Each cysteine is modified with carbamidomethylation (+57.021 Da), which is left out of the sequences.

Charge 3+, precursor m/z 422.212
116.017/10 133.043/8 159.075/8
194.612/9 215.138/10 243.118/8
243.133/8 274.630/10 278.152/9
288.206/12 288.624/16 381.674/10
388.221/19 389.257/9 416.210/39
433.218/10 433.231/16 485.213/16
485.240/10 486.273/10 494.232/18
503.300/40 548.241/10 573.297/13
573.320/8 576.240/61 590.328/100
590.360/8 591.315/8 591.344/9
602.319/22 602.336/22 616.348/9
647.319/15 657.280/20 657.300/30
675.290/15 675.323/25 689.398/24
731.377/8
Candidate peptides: {"RCVCVSNTIR": 0.99}
Modified residues: only the fixed ones; Explained intensity: 55%; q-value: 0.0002; Protein's organism: Homo sapiens; Neutral mass: 1263.614 Da
What each peak is: 590.328 y5, 576.240 b4, 503.300 y4, 416.210 b3, 657.300 b5-H2O, 689.398 y6, 288.624 b4++, 573.297 y5-NH3, 288.206 y2, 215.138 internal-TI, 381.674 b6++, 486.273 y4-NH3, 389.257 y3, 133.043 Imm-C(cam), 159.075 b2++

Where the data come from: Sample source (organism): Homo sapiens. Shotgun proteome profiling of a human induced pluripotent stem cell line using a long monolithic silica C18 column without prefractionation. Replicate injections were measured to build a protein database; no experimental comparison is designed. Cleavage enzyme: trypsin. Spectra were acquired on TripleTOF 5600.